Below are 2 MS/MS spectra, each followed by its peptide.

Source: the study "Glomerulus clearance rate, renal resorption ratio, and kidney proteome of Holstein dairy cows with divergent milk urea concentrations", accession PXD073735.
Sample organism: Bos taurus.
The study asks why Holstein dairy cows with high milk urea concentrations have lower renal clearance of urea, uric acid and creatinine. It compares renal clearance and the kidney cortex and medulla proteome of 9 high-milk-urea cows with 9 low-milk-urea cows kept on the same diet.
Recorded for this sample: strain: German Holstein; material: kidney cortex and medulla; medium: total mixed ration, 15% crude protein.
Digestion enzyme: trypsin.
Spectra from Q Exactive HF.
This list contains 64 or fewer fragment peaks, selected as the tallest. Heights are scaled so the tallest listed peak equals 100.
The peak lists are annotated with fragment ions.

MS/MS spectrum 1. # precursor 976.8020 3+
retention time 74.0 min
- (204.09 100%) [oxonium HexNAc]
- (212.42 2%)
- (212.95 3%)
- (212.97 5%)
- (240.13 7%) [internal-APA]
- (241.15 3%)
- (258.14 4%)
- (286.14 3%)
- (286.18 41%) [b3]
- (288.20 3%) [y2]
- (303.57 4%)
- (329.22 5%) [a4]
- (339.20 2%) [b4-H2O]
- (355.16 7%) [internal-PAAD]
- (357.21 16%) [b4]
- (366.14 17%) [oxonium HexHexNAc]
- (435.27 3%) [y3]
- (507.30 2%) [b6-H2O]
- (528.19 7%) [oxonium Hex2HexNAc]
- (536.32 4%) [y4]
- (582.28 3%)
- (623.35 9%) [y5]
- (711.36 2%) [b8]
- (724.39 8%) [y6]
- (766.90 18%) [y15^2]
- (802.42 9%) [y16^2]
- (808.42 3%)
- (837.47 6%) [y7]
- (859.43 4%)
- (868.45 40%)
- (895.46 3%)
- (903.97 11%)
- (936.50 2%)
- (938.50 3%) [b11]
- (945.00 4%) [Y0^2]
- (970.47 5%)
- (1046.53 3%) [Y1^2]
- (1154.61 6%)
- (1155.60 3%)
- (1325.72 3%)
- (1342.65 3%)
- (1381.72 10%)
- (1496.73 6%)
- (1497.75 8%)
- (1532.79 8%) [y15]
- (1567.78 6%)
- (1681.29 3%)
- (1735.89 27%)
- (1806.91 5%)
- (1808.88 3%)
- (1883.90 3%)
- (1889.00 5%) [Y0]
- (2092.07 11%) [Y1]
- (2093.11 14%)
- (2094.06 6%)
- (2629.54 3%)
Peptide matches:
1) SVVAPAADGGLNLTSTFLR with an N-glycan of about 1038 Da, composition not settled, taking the precursor as the M+1 isotope peak | strong

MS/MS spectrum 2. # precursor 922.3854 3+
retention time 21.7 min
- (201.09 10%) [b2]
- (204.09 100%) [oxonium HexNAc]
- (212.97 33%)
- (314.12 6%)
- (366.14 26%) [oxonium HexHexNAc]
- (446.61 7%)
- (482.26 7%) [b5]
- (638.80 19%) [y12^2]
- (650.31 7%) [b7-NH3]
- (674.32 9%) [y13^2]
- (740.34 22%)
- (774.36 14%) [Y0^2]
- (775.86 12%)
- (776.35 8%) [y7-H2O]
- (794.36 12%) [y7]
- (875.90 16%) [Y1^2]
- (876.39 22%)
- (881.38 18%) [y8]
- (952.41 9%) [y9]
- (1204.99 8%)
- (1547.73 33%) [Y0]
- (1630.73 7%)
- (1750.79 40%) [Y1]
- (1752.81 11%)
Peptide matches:
1) AEAPLN[+1216.4229]ASTSDQSEK with an M+1 precursor | strong